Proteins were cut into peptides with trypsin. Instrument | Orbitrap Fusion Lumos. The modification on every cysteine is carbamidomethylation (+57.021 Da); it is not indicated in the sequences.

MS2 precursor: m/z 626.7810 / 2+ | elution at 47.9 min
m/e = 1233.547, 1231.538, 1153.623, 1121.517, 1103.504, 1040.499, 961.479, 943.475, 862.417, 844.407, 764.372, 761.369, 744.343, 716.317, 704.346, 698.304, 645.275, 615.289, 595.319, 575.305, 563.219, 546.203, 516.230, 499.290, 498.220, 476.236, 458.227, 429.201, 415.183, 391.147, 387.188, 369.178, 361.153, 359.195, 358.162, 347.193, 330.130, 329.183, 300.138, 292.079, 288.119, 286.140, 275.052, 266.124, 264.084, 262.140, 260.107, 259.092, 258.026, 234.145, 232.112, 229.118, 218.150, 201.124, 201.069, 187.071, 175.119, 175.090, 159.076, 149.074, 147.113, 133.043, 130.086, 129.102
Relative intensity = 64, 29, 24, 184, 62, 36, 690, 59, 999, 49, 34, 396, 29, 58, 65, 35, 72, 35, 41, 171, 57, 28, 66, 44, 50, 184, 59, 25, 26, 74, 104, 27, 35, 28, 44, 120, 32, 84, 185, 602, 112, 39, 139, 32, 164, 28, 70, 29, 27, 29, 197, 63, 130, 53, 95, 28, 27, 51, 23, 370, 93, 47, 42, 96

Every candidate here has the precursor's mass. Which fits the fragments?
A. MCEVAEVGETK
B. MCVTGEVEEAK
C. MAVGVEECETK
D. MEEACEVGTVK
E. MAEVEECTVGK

It's B: MCVTGEVEEAK.

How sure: near certain
Fragment assignments:
129.10  y1-H2O
130.09  y1-NH3
133.04  C(cam) immonium
147.11  y1
159.08  int. TG
187.07  int. GE
201.12  y2-NH3
218.15  y2
229.12  int. EV
232.11  int. CV-CO
259.09  int. EE
260.11  int. CV
264.08  a2
286.14  int. GEV
288.12  int. TGE
292.08  b2
329.18  y3-H2O
330.13  int. EEA
347.19  y3
358.16  int. EVE
361.15  int. CVT
387.19  int. VTGE
391.15  b3
415.18  int. GEVE
429.20  int. VEEA
458.23  y4-H2O
476.24  y4
575.31  y5
704.35  y6
744.34  y7-NH3
761.37  y7
844.41  y8-H2O
862.42  y8
943.48  y9-H2O
961.48  y9
1103.50  y10-H2O
1121.52  y10